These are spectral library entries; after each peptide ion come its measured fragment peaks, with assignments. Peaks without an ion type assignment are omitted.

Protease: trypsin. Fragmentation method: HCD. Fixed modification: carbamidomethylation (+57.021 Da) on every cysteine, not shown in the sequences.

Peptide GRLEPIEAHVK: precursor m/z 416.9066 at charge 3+
147.113 208 y1
197.103 95 b2-NH3
209.102 94 internal AH
214.129 118 b2
237.134 91 internal HV
277.157 222 b5++
308.168 81 y8+++
320.135 152 internal EAH-H2O
327.213 146 b3
338.145 373 internal EAH
383.239 113 y3
428.260 133 a4
437.213 108 internal EAHV
454.277 174 y4
456.255 999 b4
553.308 350 b5
565.309 159 y5-H2O
583.318 471 y5
696.404 97 y6
Match confidence: 0.99

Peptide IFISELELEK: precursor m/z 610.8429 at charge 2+
147.113 89 y1
215.138 51 internal EL-CO
217.082 68 internal SE
233.164 999 a2
243.133 120 internal EL
258.144 61 y2-H2O
261.159 533 b2
276.155 75 y2
312.155 74 internal ISE-H2O
330.165 150 internal ISE
356.218 25 internal LEL
372.179 51 internal ELE
389.239 182 y3
443.251 25 internal ISEL
459.208 167 internal SELE
485.262 26 internal ELEL
500.273 47 y4-H2O
518.283 160 y4
631.365 143 y5
742.397 25 y6-H2O
760.408 101 y6
847.439 610 y7
960.523 697 y8
1107.594 187 y9
1108.589 192 y9 13C
Match confidence: 0.99

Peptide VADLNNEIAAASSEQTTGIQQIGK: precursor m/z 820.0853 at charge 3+
143.118 202 a2
147.112 168 y1
171.113 181 b2
185.127 160 internal IA
204.133 948 y2
257.126 140 internal QQ
272.163 178 internal TGI
286.141 171 b3
317.219 192 y3
573.338 471 y5
739.334 207 b7-NH3
743.444 999 y7
756.361 203 b7
844.491 633 y8
940.477 249 b9
945.533 997 y9
1011.519 204 b10
1056.567 187 y10-NH3
Match confidence: 0.99

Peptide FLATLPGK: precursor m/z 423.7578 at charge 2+
147.113 83 y1
155.081 26 internal PG
173.092 31 internal AT
185.129 13 internal LA
186.123 38 y2-H2O
204.135 96 y2
233.165 496 a2
261.160 110 b2
268.166 68 internal LPG
283.177 83 y3-H2O
286.176 27 internal LAT
301.187 999 y3
414.271 98 y4
515.319 30 y5
568.346 51 y6-H2O
586.356 320 y6
699.440 70 y7
Match confidence: 0.99